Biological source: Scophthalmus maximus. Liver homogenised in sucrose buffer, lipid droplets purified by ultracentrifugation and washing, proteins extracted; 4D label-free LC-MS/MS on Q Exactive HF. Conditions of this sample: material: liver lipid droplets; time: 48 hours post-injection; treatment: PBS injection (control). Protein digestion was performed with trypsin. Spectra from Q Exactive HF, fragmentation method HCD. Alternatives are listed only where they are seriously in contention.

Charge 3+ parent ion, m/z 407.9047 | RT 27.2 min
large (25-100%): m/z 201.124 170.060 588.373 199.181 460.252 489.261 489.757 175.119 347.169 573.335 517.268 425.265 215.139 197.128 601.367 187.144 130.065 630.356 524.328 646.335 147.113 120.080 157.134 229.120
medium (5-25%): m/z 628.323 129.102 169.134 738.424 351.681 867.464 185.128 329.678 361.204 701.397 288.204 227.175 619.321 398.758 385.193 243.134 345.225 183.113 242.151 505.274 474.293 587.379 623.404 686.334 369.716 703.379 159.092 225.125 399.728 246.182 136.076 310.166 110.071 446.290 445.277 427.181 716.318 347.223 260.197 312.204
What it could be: {"LLQEDVVHIR": "high, 99%"}
Modifications: none | Chemical formula: C54H92N16O16 | Monoisotopic mass: 1220.6877 Da | Bonds covered: 8 of 9 | Precursor neutral mass: 1220.692 Da | Residues the ladder does not order: none
Explained peaks: 199.18 = a2; 489.26 = y8-H2O(2+); 489.76 = y8-NH3(2+); 175.12 = y1; 425.27 = y3; 524.33 = y4; 738.42 = y6; 867.46 = y7; 361.20 = y6-NH3(2+); 288.20 = y2; 227.18 = b2; 623.40 = y5; 369.72 = y6(2+); 110.07 = immonium H; 312.20 = y5(2+)